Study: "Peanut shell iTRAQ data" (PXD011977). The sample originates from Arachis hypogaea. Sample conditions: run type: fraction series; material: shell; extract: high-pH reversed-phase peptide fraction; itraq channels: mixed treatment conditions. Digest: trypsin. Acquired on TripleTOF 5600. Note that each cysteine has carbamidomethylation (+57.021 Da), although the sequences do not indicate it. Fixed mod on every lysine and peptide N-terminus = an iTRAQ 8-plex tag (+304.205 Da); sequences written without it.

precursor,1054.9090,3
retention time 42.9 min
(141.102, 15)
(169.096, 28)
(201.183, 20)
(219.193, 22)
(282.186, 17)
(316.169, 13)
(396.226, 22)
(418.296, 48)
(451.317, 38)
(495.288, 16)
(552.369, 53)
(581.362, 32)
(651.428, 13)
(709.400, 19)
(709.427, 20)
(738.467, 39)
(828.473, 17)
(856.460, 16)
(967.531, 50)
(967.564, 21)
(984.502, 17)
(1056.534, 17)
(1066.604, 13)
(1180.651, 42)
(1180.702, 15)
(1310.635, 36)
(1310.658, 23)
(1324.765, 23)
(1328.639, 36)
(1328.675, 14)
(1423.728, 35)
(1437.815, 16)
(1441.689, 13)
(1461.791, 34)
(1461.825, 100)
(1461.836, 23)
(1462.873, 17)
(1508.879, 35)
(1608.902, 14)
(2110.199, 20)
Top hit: LYQM[+15.9949]QAN[+0.9840]GTLLFPAINVNDSVTK (low); or LYQM[+15.9949]Q[+0.9840]ANGTLLFPAINVNDSVTK (very low)
Assigned peaks under the best match:
(141.102, 15) [internal PA-CO]
(169.096, 28) [internal PA]
(201.183, 20) [unknown]
(219.193, 22) [unknown]
(282.186, 17) [unknown]
(316.169, 13) [unknown]
(396.226, 22) [internal PAIN]
(418.296, 48) [b1]
(451.317, 38) [y1]
(495.288, 16) [unknown]
(552.369, 53) [y2]
(581.362, 32) [b2]
(651.428, 13) [y3]
(709.400, 19) [unknown]
(709.427, 20) [b3]
(738.467, 39) [y4]
(828.473, 17) [unknown]
(856.460, 16) [b4]
(967.531, 50) [y6]
(967.564, 21) [unknown]
(984.502, 17) [b5]
(1056.534, 17) [unknown]
(1066.604, 13) [y7]
(1180.651, 42) [y8]
(1180.702, 15) [unknown]
(1310.635, 36) [b9-H2O]
(1310.658, 23) [unknown]
(1324.765, 23) [unknown]
(1328.639, 36) [b9]
(1328.675, 14) [unknown]
(1423.728, 35) [b10-H2O]
(1437.815, 16) [unknown]
(1441.689, 13) [unknown]
(1461.791, 34) [unknown]
(1461.825, 100) [y11]
(1461.836, 23) [unknown]
(1462.873, 17) [unknown]
(1508.879, 35) [unknown]
(1608.902, 14) [y12]
(2110.199, 20) [unknown]